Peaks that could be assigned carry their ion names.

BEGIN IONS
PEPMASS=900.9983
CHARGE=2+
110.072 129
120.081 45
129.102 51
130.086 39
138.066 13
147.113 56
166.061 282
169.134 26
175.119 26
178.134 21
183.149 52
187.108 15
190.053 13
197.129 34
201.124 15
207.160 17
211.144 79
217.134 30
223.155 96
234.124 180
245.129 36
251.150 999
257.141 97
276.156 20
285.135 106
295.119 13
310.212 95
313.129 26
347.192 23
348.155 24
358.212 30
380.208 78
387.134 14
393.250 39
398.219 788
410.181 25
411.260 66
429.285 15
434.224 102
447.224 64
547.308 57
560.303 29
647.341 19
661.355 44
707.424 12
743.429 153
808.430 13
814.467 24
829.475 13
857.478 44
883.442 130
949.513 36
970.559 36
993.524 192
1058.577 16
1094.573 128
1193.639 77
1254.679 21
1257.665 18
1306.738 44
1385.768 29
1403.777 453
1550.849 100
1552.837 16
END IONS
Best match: none found
Measured neutral mass: 1799.982 Da

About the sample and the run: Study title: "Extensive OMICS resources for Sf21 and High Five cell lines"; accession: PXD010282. Species in the dataset: Spodoptera frugiperda and Trichoplusia ni. Conditions of this sample: strain: Sf21; material: cells; extract: tryptic peptides, high pH reversed-phase prefractionated; method: MaxQuant Andromeda peak list, HCD FTMS. Digested with trypsin. Where isotope peaks gave a fragment's charge, it was converted to its singly charged m/z.